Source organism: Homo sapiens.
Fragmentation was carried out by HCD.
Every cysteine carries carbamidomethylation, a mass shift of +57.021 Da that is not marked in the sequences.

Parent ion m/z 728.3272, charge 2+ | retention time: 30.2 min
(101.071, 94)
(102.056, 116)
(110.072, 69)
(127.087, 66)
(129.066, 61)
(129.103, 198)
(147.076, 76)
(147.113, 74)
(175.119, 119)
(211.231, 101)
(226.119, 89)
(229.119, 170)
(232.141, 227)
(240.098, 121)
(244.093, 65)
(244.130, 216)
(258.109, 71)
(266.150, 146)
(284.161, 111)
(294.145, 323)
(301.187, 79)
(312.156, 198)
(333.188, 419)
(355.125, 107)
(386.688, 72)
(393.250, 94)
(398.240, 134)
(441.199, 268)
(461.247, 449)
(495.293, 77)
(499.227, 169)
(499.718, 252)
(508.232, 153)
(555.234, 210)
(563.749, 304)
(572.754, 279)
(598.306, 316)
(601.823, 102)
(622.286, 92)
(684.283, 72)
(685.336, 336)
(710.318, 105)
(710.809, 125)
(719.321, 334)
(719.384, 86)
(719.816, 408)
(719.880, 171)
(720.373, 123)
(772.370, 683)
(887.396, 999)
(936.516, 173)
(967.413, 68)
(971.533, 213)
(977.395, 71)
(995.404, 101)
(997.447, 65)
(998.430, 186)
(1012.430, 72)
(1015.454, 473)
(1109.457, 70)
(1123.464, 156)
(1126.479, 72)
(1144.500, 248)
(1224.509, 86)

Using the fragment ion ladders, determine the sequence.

At charge 2+, a precursor m/z of 728.3272 gives a neutral mass of 1454.640 Da.

y series read C-terminus first; origin at water plus a proton (19.018):
y1 175.119: +156.101 = R
y2 232.141: +57.022 = G
y3 333.188: +101.047 = T
y4 461.247: +128.059 = Q
y5 598.306: +137.059 = H
y6 685.336: +87.030 = S
y7 772.370: +87.034 = S
y8 887.396: +115.026 = D
y9 1015.454: +128.058 = Q
y10 1144.500: +129.046 = E
Going from the last y ion to the whole peptide (MH+): 311.15 = unidentified residues

Reading from the N-terminal end, the b series starts at a proton (1.007):
b 312.156: +311.149 = unidentified residues
b 441.199: +129.043 = E
b 684.283: +243.084 = a gap that fits D + Q, or E + N, or G + W (order open)
b 995.404: +311.121 = unidentified residues
b 1123.464: +128.060 = Q
b 1224.509: +101.045 = T
The last b ion falls 213.13 short of MH+ minus water, which corresponds to a gap that fits G + R, or N + V (order open)

Result: [gap 311.149]EQDSSHQTGR, incomplete where a mass is shown.

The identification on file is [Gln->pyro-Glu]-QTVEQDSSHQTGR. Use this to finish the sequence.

311.149: [Gln->pyro-Glu]-QTV, 311.148 by calculation
Its calculated mass is 1454.639 Da, and the precursor gives 1454.640.

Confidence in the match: near certain
Marked peaks: 887.396 (y8); 772.370 (y7); 1015.454 (y9); 461.247 (y4); 333.188 (y3); 719.816 (parent-NH3(2+)); 685.336 (y6); 719.321 (parent-H2O(2+)); 294.145 (b3-H2O); 598.306 (y5); 563.749 (y10-H2O(2+)); 572.754 (y10(2+)); 441.199 (b4); 499.718 (y9-NH3(2+)); 1144.500 (y10); 232.141 (y2); 312.156 (b3); 998.430 (y9-NH3); 229.119 (internal-VE); 499.227 (y9-H2O(2+)); 1123.464 (b10); 508.232 (y9(2+)); 240.098 (internal-EQ-H2O); 175.119 (y1); 102.056 (immonium E); 284.161 (a3); 995.404 (b9); 101.071 (immonium Q); 622.286 (y11(2+)); 1224.509 (b11); 1126.479 (y10-H2O); 386.688 (y7(2+)); 684.283 (b6); 977.395 (b9-H2O); 258.109 (internal-EQ); 110.072 (immonium H); 967.413 (a9); 997.447 (y9-H2O); 244.093 (internal-QD)